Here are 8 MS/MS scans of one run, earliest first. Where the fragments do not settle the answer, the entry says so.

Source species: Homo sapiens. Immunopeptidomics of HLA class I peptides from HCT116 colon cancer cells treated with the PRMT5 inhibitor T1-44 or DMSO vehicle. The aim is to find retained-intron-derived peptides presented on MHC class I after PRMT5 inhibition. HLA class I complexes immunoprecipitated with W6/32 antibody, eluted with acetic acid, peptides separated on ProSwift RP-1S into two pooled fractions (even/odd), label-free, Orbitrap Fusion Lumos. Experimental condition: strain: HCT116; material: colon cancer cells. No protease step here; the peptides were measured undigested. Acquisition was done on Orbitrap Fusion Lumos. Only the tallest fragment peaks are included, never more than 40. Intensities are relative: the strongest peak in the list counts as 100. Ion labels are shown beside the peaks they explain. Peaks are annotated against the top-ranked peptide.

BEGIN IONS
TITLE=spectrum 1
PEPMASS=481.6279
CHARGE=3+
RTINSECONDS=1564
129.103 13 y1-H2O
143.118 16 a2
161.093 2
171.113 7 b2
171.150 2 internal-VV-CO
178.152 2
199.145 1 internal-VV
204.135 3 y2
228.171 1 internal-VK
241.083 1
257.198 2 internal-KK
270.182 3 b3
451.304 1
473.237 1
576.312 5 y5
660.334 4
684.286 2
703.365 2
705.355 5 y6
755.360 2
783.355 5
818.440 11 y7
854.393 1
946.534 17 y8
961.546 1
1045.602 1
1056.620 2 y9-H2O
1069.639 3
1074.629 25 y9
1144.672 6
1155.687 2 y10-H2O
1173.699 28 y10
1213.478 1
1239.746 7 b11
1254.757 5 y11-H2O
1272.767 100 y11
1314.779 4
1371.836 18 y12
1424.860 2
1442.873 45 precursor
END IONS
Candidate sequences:
1. AVVVKKIETRDGK	0.99
Elemental formula: C63H115N19O19
Monoisotopic mass: 1441.8617 Da
Error: +0.1 ppm
Share of listed intensity explained: 88%
Stretches of unproven order: T9-D11, G12-K13

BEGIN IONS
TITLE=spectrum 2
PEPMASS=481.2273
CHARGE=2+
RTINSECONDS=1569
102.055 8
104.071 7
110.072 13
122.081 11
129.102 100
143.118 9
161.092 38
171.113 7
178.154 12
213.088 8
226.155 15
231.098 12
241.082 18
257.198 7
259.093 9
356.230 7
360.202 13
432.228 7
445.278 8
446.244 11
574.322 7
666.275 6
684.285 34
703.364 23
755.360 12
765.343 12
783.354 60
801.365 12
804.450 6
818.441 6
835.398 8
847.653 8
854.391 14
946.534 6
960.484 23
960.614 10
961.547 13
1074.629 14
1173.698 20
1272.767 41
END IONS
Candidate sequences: unknown

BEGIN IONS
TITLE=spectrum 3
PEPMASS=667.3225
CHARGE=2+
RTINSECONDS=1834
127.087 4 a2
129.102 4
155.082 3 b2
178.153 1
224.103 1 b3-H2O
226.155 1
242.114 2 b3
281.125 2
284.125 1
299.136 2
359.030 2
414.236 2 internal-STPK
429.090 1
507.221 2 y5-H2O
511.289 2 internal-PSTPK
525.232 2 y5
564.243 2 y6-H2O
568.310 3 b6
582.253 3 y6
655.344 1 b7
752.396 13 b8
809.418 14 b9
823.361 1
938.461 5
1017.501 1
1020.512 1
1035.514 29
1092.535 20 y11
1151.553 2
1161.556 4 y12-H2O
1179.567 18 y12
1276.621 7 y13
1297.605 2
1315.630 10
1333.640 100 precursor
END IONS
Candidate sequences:
1. GPSTPKSPGASNFS	0.99
Elemental formula: C57H88N16O21
Monoisotopic mass: 1332.6310 Da
Error: -0.4 ppm
Share of listed intensity explained: 75%
Stretches of unproven order: T4-K6, A10-S14

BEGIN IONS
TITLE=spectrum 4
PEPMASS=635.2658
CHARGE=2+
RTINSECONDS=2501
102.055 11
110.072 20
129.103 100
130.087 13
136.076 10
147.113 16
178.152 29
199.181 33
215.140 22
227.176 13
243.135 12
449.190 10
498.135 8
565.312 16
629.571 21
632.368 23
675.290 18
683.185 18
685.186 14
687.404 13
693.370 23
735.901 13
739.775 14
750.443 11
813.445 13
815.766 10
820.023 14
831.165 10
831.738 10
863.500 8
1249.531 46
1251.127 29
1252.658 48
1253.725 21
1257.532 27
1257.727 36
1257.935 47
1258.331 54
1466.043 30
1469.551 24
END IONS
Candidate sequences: none found

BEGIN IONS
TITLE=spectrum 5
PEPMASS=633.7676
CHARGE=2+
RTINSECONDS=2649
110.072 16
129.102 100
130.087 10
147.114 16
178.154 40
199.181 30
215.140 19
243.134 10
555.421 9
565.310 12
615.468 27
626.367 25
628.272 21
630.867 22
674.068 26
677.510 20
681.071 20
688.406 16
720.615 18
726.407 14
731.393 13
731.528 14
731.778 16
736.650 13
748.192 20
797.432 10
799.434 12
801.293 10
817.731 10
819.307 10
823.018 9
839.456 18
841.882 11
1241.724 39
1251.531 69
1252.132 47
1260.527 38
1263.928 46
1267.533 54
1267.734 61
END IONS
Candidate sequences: unassigned

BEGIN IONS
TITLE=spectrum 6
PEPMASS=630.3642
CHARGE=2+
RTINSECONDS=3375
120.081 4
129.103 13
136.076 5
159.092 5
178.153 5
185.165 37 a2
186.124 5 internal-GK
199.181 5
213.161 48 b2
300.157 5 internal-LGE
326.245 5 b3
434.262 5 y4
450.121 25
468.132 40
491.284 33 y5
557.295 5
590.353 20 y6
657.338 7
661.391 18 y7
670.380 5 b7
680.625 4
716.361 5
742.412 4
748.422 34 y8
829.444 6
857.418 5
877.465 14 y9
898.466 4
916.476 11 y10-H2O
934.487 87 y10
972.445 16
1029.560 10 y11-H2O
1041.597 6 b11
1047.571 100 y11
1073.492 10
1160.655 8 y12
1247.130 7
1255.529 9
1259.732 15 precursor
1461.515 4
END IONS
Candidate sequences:
1. VLLGESAVGKSSL	0.99
Elemental formula: C55H98N14O19
Monoisotopic mass: 1258.7133 Da
Error: +0.5 ppm
Share of listed intensity explained: 71%
Stretches of unproven order: K10-S11, S12-L13

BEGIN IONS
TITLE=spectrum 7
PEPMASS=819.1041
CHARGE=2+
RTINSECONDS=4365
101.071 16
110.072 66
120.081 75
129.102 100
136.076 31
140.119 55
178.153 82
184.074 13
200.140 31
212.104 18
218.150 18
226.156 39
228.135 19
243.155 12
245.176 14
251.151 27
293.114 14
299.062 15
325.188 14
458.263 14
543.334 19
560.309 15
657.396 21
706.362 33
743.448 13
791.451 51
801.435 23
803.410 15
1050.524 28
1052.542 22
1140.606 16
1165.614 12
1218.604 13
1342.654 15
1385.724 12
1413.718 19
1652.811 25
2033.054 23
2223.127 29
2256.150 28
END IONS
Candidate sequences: not identified

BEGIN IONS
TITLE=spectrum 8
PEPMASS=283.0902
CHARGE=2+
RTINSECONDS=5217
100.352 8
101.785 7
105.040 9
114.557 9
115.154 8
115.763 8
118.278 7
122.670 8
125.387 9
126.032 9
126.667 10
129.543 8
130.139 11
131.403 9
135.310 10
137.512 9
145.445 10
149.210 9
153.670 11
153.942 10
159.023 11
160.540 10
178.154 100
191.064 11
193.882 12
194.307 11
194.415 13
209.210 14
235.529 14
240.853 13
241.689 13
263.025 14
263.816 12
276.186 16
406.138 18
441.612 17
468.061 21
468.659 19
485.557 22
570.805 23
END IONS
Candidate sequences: no peptide assigned